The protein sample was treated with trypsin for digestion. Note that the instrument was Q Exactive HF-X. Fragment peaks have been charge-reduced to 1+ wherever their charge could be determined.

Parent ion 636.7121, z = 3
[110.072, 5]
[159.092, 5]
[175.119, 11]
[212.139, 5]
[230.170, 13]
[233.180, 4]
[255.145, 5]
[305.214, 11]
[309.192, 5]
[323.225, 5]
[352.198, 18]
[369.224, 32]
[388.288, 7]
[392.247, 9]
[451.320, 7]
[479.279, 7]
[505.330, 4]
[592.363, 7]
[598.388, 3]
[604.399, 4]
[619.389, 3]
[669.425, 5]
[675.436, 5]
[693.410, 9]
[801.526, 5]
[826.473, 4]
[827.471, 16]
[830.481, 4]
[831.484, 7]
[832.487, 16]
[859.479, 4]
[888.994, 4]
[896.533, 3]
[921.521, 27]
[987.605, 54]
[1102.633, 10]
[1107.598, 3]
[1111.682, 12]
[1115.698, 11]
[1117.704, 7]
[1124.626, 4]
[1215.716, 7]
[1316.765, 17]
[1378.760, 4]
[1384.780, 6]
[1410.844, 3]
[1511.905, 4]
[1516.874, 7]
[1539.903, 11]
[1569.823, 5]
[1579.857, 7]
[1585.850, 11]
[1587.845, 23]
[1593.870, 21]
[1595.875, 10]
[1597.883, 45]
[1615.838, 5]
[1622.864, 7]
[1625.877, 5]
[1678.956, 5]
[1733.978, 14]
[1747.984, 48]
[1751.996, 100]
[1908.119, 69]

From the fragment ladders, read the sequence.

Precursor (3+) at m/z 636.7121: neutral mass 1907.114 Da.

y series read C-terminus first; origin at water plus a proton (19.018):
y1 175.119: +156.101 = R
y3 369.224: +194.105 = possibly P + P
y4 801.526: +432.302 = K(+304.21)
y5 987.605: +186.079 = W
y6 1102.633: +115.028 = D
y7 1215.716: +113.083 = L/I
y8 1316.765: +101.049 = T
y10 1516.874: +200.109 = perhaps L/I + S, or T + V (order unknown)
Spacing between the final y ion and MH+: 391.25 = S with the terminal +304.21

With a proton (1.007) as the starting point, the b ladder from the N-terminus reads:
b1 392.247: +391.240 = S with the terminal +304.21
b2 479.279: +87.032 = S
b3 592.363: +113.084 = L/I
b4 693.410: +101.047 = T
b6 921.521: +228.111 = perhaps D + L/I, or E + V, or M + P (order unknown)
b7 1107.598: +186.077 = W
b8 1539.903: +432.305 = K(+304.21)
Remaining mass between the last b ion and MH+ - H2O: 350.21 = residues left unassigned

Partial sequence: (tmtpro)-SSLTLDWK(tmtpro)[194.105 Da]R. Mass does not tell L from I, so L stands for either.

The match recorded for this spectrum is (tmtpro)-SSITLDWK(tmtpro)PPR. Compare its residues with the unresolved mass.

194.105 = PP (calculated 194.106)
Calculated mass 1907.113 Da; observed 1907.114 Da.

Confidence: confident, 99%
Peaks accounted for:
175.119,y1
369.224,y3
801.526,y4
987.605,y5
1102.633,y6
1215.716,y7
1316.765,y8
1516.874,y10
392.247,b1
479.279,b2
592.363,b3
693.410,b4
921.521,b6
1107.598,b7
1539.903,b8
255.145,y2-NH3
352.198,y3-NH3
1511.905,a8
1908.119,p
159.092,imm W
305.214,whole tag